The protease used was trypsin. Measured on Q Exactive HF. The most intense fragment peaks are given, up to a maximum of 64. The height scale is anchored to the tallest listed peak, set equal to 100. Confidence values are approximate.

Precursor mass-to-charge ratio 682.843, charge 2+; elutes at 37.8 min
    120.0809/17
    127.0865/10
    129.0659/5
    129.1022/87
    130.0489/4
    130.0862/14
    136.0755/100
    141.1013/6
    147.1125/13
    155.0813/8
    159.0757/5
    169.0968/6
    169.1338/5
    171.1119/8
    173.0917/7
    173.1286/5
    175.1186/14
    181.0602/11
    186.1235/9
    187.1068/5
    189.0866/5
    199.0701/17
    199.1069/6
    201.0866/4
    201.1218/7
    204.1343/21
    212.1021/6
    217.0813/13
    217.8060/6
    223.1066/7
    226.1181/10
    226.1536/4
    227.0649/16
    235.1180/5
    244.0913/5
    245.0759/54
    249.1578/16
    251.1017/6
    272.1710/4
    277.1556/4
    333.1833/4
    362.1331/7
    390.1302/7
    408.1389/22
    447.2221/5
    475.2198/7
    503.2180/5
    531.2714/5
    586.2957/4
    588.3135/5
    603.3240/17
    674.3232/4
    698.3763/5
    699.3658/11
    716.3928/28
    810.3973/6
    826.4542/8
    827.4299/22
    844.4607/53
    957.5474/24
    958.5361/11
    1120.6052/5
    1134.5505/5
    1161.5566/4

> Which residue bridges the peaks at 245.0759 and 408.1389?
Peak-to-peak difference 163.0630; matches tyrosine (Y), residue mass 163.0633.

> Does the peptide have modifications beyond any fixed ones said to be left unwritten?
No modification to report.

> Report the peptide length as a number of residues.
Number of residues: 11.

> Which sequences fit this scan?
EDYIQLRNEGK
ID confidence: 99%

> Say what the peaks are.
imm(Y) at 136.0755 | y1-H2O at 129.1022 | b2 at 245.0759 | y7 at 844.4607 | y6 at 716.3928 | y8 at 957.5474 | y7-NH3 at 827.4299 | b3 at 408.1389 | y2 at 204.1343 | y5 at 603.3240 | b2-H2O at 227.0649 | int. YI-CO at 249.1578 | y1-NH3 at 130.0862 | a2 at 217.0813 | y1 at 147.1125 | y6-NH3 at 699.3658 | y2-H2O at 186.1235 | y7-H2O at 826.4542 | b3-H2O at 390.1302 | y4 at 447.2221 | y2-NH3 at 187.1068 | int. NE at 244.0913 | b4-H2O at 503.2180 | y9 at 1120.6052 | y3 at 333.1833 | precursor-NH3++ at 674.3232 | int. YI at 277.1556 | y5-NH3 at 586.2957 | b9 at 1161.5566

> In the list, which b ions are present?
b2, b3 and b9.

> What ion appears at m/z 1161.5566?
The peak at m/z 1161.5566 is assigned to b9, which represents the first 9 residues (EDYIQLRNE), charge 1+.

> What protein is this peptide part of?
60S ribosomal protein L10 (ALT_4111, A0AAN4PM46, Aspergillus lentulus), residues 179 to 189 (other genes whose proteins hold it: 1).